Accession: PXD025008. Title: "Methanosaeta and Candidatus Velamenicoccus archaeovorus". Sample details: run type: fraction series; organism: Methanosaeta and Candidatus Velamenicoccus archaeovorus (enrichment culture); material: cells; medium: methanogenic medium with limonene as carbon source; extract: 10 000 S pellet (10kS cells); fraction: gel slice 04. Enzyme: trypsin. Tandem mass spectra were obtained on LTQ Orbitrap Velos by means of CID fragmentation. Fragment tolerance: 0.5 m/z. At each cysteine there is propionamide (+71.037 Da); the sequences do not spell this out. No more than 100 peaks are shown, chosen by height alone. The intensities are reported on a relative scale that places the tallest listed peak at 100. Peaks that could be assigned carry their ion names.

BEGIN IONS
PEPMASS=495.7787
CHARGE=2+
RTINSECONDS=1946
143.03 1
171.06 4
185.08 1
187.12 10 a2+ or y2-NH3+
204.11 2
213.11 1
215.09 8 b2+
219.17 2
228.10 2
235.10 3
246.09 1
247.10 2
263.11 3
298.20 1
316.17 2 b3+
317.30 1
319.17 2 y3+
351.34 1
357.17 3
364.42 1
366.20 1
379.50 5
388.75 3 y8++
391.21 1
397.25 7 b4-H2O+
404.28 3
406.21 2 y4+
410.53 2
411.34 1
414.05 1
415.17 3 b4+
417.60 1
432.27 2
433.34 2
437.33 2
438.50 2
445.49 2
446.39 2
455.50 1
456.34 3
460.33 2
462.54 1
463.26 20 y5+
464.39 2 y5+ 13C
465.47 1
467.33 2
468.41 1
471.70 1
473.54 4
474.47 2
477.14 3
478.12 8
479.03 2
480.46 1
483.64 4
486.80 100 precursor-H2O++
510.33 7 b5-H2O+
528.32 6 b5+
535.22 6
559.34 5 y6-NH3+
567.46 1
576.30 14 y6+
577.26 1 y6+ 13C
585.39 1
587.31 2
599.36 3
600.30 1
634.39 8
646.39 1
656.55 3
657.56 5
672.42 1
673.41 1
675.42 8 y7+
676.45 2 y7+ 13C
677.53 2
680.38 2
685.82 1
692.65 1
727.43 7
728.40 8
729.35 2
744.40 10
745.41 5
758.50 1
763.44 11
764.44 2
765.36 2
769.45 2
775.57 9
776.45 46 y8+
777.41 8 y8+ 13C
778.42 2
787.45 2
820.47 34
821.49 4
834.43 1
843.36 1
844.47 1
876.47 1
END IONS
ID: TLTVLGSN[+0.9840]GK
P(correct): 99%
Could also be: none found
PTMs: deamidation on N8
Formula: C42H75N11O16
Theoretical neutral mass: 989.5393 Da
Cleavages seen: 6 of 9
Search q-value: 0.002